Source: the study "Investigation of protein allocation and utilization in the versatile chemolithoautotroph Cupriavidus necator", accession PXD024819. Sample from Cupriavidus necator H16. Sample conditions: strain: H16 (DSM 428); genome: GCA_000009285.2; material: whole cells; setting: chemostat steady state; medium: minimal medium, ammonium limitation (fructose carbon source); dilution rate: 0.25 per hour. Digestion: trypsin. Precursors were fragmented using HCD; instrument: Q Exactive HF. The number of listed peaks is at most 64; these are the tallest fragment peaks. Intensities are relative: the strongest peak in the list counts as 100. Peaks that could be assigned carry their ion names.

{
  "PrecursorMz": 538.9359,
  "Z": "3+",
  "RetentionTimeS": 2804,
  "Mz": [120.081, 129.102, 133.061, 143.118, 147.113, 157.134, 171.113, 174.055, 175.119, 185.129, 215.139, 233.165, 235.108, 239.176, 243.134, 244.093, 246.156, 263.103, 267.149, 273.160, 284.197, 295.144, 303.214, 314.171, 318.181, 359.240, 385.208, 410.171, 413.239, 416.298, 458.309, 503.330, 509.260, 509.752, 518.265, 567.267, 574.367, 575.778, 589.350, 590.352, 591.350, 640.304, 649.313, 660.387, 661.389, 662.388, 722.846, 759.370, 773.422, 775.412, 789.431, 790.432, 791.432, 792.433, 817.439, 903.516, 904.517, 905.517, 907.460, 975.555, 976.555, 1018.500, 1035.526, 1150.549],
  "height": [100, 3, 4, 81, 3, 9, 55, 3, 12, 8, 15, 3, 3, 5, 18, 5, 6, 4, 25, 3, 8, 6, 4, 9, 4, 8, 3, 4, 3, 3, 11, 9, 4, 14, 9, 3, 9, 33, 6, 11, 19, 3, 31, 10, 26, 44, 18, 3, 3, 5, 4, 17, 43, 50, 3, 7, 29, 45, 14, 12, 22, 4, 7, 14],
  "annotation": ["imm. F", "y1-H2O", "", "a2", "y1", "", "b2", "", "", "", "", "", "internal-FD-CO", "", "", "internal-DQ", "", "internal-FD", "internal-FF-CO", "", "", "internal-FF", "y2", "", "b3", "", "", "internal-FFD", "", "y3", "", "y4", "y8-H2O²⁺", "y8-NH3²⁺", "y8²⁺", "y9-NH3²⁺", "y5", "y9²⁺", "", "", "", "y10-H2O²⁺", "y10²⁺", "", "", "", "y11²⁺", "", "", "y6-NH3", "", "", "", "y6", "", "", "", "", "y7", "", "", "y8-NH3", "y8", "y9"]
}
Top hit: GLFFDQDW[Dioxidation]ASLRK (confidence 0.90)
Calculated monoisotopic mass: 1613.7838 Da
Precursor neutral mass: 1613.786 Da